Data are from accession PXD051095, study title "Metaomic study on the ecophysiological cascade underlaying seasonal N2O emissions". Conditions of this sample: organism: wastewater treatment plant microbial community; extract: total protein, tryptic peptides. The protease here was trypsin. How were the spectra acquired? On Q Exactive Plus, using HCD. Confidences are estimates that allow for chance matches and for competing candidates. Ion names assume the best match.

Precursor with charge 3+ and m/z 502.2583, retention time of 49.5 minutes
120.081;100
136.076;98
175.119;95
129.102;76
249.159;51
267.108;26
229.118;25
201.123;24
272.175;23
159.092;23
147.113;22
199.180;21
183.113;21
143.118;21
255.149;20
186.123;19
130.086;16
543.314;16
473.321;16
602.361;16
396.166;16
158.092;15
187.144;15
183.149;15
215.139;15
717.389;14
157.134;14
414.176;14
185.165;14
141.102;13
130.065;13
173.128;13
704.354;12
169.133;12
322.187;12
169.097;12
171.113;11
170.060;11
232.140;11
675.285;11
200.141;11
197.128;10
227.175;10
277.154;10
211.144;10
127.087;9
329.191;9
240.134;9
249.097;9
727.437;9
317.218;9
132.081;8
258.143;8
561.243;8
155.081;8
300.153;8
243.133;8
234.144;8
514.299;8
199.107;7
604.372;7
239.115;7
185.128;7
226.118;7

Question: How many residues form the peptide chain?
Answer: 12 residues long.

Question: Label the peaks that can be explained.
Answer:
ion	m/z
y1+	175.12
y4+	473.32
y5+	602.36
y6+	717.39
b2+	267.11
b3+	414.18
b4+	561.24
b5+	675.29
y1-NH3+	158.09
y3-NH3++	200.14
b2-H2O+	249.10
b3-H2O+	396.17
a2+	239.12
int EGL	300.15
imm F	120.08

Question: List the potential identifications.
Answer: HEFFNIDEGLKR [almost certain]

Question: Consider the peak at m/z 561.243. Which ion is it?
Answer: At m/z 561.243: b4+, corresponding to the first 4 residues (HEFF), charge 1+.

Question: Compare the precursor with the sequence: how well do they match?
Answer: Expected m/z 502.2563; deviation +4.0 ppm.

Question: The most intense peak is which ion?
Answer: m/z: 120.081 | Ion: imm F | Description: the immonium ion of phenylalanine

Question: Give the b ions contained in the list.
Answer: b2, b3, b4 and b5.